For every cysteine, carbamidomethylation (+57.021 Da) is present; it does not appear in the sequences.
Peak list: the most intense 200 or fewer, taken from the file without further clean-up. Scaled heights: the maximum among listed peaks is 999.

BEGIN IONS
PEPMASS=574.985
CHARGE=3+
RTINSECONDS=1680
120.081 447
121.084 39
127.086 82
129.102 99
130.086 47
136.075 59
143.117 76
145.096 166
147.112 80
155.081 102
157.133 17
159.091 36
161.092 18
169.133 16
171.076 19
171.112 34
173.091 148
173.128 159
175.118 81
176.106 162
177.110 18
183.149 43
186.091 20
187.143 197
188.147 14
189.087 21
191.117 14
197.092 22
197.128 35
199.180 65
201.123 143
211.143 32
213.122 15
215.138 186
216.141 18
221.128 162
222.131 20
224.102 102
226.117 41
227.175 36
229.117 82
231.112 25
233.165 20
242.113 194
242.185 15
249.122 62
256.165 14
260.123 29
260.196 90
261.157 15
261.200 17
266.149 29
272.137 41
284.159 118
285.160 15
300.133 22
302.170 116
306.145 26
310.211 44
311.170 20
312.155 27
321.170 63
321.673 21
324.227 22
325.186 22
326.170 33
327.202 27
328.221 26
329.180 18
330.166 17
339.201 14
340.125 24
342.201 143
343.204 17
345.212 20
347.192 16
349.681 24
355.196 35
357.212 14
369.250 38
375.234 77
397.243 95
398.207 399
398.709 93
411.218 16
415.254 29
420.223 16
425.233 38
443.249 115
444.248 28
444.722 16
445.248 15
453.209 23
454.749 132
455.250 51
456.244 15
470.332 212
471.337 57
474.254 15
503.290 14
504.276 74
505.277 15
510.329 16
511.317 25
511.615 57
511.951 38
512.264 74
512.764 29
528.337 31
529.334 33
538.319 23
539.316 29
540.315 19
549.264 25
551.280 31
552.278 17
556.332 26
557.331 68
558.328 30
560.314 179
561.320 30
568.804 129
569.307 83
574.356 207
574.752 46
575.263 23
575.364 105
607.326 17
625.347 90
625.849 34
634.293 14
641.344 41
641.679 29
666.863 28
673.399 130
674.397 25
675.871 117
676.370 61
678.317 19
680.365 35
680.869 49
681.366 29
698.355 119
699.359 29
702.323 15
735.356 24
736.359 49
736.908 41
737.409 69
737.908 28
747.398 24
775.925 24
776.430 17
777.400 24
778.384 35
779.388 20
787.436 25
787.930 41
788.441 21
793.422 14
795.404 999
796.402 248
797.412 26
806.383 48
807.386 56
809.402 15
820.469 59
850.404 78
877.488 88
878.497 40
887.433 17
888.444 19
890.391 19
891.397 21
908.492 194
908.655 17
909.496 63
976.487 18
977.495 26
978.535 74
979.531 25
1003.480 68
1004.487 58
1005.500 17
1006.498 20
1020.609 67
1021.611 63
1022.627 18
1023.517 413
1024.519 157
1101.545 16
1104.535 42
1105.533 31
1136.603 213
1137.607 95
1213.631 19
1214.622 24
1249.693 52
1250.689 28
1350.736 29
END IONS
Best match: ATSLTLIDLPGHESLR (prob. 99%)
Explained intensity: 56%
Backbone bonds with an ion: 13 of 15
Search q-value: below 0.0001
Neutral mass: 1721.933 Da
Fragment annotation:
175.118 → y1
375.234 → y3
504.276 → y4
321.170 → y5^2
698.355 → y6
349.681 → y6^2
795.404 → y7
398.207 → y7^2
908.492 → y8
454.749 → y8^2
1023.517 → y9
512.264 → y9^2
1136.603 → y10
568.804 → y10^2
1249.693 → y11
625.347 → y11^2
1350.736 → y12
675.871 → y12^2
775.925 → y14^2
173.091 → b2
260.123 → b3
474.254 → b5
777.400 → y7-H2O
778.384 → y7-NH3
1006.498 → y9-NH3
666.863 → y12-H2O^2
155.081 → b2-H2O
242.113 → b3-H2O
355.196 → b4-H2O
456.244 → b5-H2O
145.096 → a2
161.092 → int TS-CO
171.076 → int TS-H2O
173.128 → int SL-CO
183.149 → int LP-CO
187.143 → int LT-CO
189.087 → int TS
197.128 → int LT-H2O
199.180 → int LI-CO
201.123 → int SL
211.143 → int LP
215.138 → int LT
227.175 → int LI
229.117 → int ID
284.159 → int TSL-H2O
302.170 → int TSL
310.211 → int LTL-H2O
312.155 → int ESL-H2O
326.170 → int DLP
328.221 → int LTL
330.166 → int ESL
342.201 → int LID
415.254 → int SLTL
443.249 → int TLID
188.147 → int LT-CO isotope
216.141 → int LT isotope
285.160 → int TSL-H2O isotope
321.673 → y5^2 isotope
343.204 → int LID isotope
398.709 → y7^2 isotope
444.248 → int TLID isotope
445.248 → int TLID 2nd isotope
455.250 → y8^2 isotope
505.277 → y4 isotope
512.764 → y9^2 isotope
569.307 → y10^2 isotope
625.849 → y11^2 isotope
676.370 → y12^2 isotope
699.359 → y6 isotope
776.430 → y14^2 isotope
779.388 → y7-NH3 isotope
796.402 → y7 isotope
797.412 → y7 2nd isotope
909.496 → y8 isotope
1024.519 → y9 isotope
1137.607 → y10 isotope
1250.689 → y11 isotope

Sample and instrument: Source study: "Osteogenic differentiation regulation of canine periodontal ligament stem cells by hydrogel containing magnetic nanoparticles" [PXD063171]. Source species: Canis lupus lupus. Experimental condition: material: periodontal ligament stem cells. Enzyme used for proteolysis: trypsin. The data come from Q Exactive.